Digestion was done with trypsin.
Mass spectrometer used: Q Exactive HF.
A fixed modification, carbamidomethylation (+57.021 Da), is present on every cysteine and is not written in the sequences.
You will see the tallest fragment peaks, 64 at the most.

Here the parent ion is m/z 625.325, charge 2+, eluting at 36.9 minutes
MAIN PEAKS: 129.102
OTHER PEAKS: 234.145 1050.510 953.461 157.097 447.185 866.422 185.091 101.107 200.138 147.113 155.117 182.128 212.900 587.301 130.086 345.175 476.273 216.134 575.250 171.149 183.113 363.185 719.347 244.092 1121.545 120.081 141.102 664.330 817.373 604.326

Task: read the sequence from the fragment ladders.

With m/z 625.325 and charge 2+, the precursor has a neutral mass of 1248.635 Da.

y ladder, starting at 19.018 for water plus a proton, read from the C-terminus:
y1 147.113: +128.095 = K
y2 234.145: +87.032 = S
y3 363.185: +129.040 = E
y4 476.273: +113.088 = L/I
y5 604.326: +128.053 = Q
y6 719.347: +115.021 = D
y7 866.422: +147.075 = F
y8 953.461: +87.039 = S
y9 1050.510: +97.049 = P
y10 1121.545: +71.035 = A
Gap from the last y ion to MH+: 128.10 = K

The peptide that matches is KAPSFDQLESK, with a calculated mass of 1248.635 Da. The masses do not tell L from I, so that choice is not read from the ladders.

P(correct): 99%
Annotation: 147.113 -> y1, 234.145 -> y2, 363.185 -> y3, 476.273 -> y4, 604.326 -> y5, 719.347 -> y6, 866.422 -> y7, 953.461 -> y8, 1050.510 -> y9, 1121.545 -> y10, 200.138 -> b2, 129.102 -> y1-18, 130.086 -> y1-17, 216.134 -> y2-18, 345.175 -> y3-18, 587.301 -> y5-17, 182.128 -> b2-18, 183.113 -> b2-17, 101.107 -> a1, 157.097 -> internal PS-28, 185.091 -> internal PS, 244.092 -> internal DQ, 447.185 -> internal PSFD, 120.081 -> imm. F